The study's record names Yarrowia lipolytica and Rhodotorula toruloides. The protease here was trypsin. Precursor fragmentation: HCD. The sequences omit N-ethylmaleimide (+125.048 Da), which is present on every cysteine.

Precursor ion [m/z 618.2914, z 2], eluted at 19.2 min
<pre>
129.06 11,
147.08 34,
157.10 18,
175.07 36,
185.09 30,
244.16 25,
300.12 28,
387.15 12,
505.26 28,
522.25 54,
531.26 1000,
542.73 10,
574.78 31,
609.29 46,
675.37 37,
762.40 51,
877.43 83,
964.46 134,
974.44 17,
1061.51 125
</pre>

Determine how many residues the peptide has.
13 residues in total.

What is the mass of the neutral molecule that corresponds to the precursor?
1234.568 Da, which is the difference m/z − 1.00728 multiplied by 2.

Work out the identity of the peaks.
y2+ (244.16); y5+ (505.26); y7+ (675.37); y8+ (762.40); y9+ (877.43); y10+ (964.46); y11+ (1061.51); y11++ (531.26); y12++ (574.78); b2+ (175.07); y11-H2O++ (522.25); a2+ (147.08); precursor-H2O++ (609.29); int SP-CO (157.10); int SP (185.09); int PSD (300.12); int SPSD (387.15)

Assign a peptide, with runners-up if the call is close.
SSPSDSGLSSSPK (secure)